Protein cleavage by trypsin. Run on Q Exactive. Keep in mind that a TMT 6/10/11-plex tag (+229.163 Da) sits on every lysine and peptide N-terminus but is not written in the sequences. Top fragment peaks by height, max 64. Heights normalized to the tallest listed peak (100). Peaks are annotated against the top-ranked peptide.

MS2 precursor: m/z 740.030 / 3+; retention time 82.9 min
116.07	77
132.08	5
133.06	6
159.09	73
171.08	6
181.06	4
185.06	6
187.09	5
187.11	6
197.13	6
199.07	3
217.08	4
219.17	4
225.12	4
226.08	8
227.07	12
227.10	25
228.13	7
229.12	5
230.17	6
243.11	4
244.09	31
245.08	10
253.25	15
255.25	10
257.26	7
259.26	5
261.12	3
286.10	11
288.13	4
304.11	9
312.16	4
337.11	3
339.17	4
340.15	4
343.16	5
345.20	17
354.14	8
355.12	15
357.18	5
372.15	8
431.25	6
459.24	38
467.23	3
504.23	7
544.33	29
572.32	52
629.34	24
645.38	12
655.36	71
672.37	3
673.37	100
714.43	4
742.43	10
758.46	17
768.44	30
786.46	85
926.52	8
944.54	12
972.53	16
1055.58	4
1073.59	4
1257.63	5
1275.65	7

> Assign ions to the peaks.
[(116.07, "y1 +P"), (345.20, "b1 +D"), (459.24, "b2 +N"), (572.32, "b3 +L"), (673.37, "b4 +T"), (786.46, "b5 +L"), (972.53, "b6 +W"), (1073.59, "b7 +T"), (1275.65, "b9 +SD"), (227.10, "y2-H2O"), (655.36, "b4-H2O"), (768.44, "b5-H2O"), (1055.58, "b7-H2O"), (1257.63, "b9-H2O"), (431.25, "a2"), (544.33, "a3"), (645.38, "a4"), (758.46, "a5"), (944.54, "a6"), (217.08, "internal DE-CO"), (227.07, "internal DE-H2O"), (228.13, "internal NL"), (229.12, "internal LD"), (244.09, "internal QD"), (245.08, "internal DE"), (286.10, "internal TSD-H2O"), (288.13, "internal WT"), (304.11, "internal TSD"), (343.16, "internal DVQ"), (357.18, "internal DQL"), (372.15, "internal QDQ"), (159.09, "imm(W)"), (230.17, "tag ion")]

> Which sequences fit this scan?
DNLTLWTSDVQDQLDEP
Confidence: 0.99

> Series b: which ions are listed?
b1, b2, b3, b4, b5, b6, b7 and b9.